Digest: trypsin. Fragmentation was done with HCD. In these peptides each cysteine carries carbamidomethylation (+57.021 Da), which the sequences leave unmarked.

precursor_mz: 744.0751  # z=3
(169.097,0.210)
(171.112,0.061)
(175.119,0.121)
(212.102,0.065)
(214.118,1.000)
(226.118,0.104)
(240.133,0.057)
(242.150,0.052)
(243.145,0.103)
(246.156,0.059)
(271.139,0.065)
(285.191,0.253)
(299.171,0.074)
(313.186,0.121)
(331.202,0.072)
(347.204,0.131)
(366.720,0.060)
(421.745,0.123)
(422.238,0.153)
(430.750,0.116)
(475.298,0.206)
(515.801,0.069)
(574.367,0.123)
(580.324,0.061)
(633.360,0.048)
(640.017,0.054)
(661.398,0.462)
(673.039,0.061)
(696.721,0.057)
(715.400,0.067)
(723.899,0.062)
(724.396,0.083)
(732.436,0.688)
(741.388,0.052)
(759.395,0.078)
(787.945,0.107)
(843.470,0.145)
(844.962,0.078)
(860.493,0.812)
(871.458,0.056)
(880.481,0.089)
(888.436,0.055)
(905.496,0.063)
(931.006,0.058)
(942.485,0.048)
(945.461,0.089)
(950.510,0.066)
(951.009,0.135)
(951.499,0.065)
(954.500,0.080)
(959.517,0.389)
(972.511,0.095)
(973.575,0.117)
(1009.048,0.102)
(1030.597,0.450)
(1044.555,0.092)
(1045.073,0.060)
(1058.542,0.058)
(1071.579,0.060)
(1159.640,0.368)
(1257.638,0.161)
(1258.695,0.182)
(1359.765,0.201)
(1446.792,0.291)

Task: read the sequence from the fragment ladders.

Precursor: m/z 744.0751; charge: 3+; neutral mass: 2229.203 Da.

y ladder from the C-terminus, baseline water + proton = 19.018:
y1 175.119: +156.101 = R
y2 246.156: +71.037 = A
y3 347.204: +101.048 = T
y4 475.298: +128.094 = K
y5 574.367: +99.069 = V
y6 661.398: +87.031 = S
y7 732.436: +71.038 = A
y8 860.493: +128.057 = Q
y9 973.575: +113.082 = L/I
y10 1030.597: +57.022 = G
y11 1159.640: +129.043 = E
y12 1258.695: +99.055 = V
y14 1446.792: +188.097 = possibly S + T
Last y ion to whole peptide (MH+): 783.42 = an open gap

With a proton (1.007) as the starting point, the b ladder from the N-terminus reads:
b? 214.118: +213.111 = possibly G + R, or N + V
b? 313.186: +99.068 = V
b? 871.458: +558.272 = an open gap
b? 972.511: +101.053 = T
b? 1071.579: +99.068 = V
b? 1257.638: +186.059 = possibly A + D, or E + G

Given the precursor mass, the b ion at 313.186 and the y ion at 1446.792 break bonds that are 471.24 apart: an open gap
Given the precursor mass, the b ion at 871.458 and the y ion at 1446.792 break bonds that are 87.03 apart: S

These steps get as far as <gap 213.111>V<gap 471.24>STVEGLQASVKTAR, leaving the gaps open. L stands for leucine or isoleucine, which have the same mass.

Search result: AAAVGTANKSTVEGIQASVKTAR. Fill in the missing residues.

213.111 = AAA (calculated 213.111)
471.24 = GTANK (calculated 471.244)
Calculated mass 2229.208 Da; observed 2229.203 Da.

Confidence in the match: confident
Annotation:
175.119,y1
246.156,y2
347.204,y3
475.298,y4
574.367,y5
661.398,y6
331.202,y6^2+
732.436,y7
366.720,y7^2+
860.493,y8
430.750,y8^2+
973.575,y9
1030.597,y10
515.801,y10^2+
1159.640,y11
580.324,y11^2+
1258.695,y12
1359.765,y13
1446.792,y14
723.899,y14^2+
787.945,y15^2+
844.962,y16^2+
880.481,y17^2+
931.006,y18^2+
959.517,y19^2+
1009.048,y20^2+
673.039,y20^3+
696.721,y21^3+
214.118,b3
313.186,b4
871.458,b10
972.511,b11
1071.579,b12
1257.638,b14
715.400,y7-NH3
843.470,y8-NH3
421.745,y8-H2O^2+
422.238,y8-NH3^2+
950.510,y19-H2O^2+
951.009,y19-NH3^2+
954.500,b11-H2O
741.388,b16-NH3^2+
285.191,a4
171.112,internal-AV
242.150,internal-IQ
243.145,internal-NK
299.171,internal-GIQ
724.396,y14^2+ isotope